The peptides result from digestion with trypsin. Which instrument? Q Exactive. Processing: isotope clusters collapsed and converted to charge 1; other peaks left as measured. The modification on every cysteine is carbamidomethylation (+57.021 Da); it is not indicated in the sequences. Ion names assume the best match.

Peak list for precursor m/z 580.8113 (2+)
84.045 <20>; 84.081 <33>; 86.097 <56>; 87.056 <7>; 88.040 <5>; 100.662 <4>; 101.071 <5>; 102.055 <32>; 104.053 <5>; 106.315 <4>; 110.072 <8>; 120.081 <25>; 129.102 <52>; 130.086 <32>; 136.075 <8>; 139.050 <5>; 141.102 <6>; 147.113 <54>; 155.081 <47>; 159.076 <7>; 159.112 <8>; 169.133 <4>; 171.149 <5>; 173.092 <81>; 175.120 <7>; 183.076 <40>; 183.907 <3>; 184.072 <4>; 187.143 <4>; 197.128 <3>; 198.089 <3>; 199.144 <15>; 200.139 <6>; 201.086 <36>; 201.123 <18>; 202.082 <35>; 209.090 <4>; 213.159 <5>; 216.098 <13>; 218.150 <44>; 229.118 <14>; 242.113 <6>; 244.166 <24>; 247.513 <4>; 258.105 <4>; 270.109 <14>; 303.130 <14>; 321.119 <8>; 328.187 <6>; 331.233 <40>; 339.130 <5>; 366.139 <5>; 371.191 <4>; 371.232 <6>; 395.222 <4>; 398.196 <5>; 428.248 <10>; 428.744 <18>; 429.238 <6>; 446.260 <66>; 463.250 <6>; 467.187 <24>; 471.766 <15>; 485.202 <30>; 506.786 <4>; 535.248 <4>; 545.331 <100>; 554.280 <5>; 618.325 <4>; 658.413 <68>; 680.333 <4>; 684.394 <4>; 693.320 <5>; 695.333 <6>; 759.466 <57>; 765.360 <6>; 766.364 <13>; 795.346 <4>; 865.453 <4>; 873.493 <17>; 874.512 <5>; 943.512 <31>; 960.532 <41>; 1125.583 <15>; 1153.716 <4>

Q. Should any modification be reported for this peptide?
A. The answer is no.

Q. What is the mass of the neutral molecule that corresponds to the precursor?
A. Mass (neutral) 1159.608 Da, computed as (m/z − 1.00728) × 2.

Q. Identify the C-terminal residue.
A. K = lysine.

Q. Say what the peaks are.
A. 147.11 = y(1) | 218.15 = y(2) | 331.23 = y(3) | 446.26 = y(4) | 545.33 = y(5) | 658.41 = y(6) | 759.47 = y(7) | 873.49 = y(8) | 960.53 = y(9) | 201.09 = b(2) | 129.10 = y(1)-H2O | 130.09 = y(1)-NH3 | 200.14 = y(2)-H2O | 201.12 = y(2)-NH3 | 428.25 = y(4)-H2O | 429.24 = y(4)-NH3 | 371.23 = y(7)-H2O^2+ | 428.74 = y(8)-NH3^2+ | 943.51 = y(9)-NH3 | 471.77 = y(9)-H2O^2+ | 183.08 = b(2)-H2O | 270.11 = b(3)-H2O | 485.20 = b(5)-H2O | 102.06 = a(1) | 173.09 = a(2) | 159.08 = int. AS | 184.07 = int. SN-H2O | 198.09 = int. NT-H2O | 202.08 = int. SN | 213.16 = int. LV | 216.10 = int. NT | 229.12 = int. DL | 303.13 = int. SNT | 328.19 = int. LVD | 84.05 = immonium E-H2O | 84.08 = immonium K-NH3 | 86.10 = immonium L/I | 87.06 = immonium N | 88.04 = immonium D

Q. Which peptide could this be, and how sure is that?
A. EASNTLVDLAK (very strong)

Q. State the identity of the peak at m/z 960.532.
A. The peak at m/z 960.532 is y(9): the last 9 residues (SNTLVDLAK), charge 1+.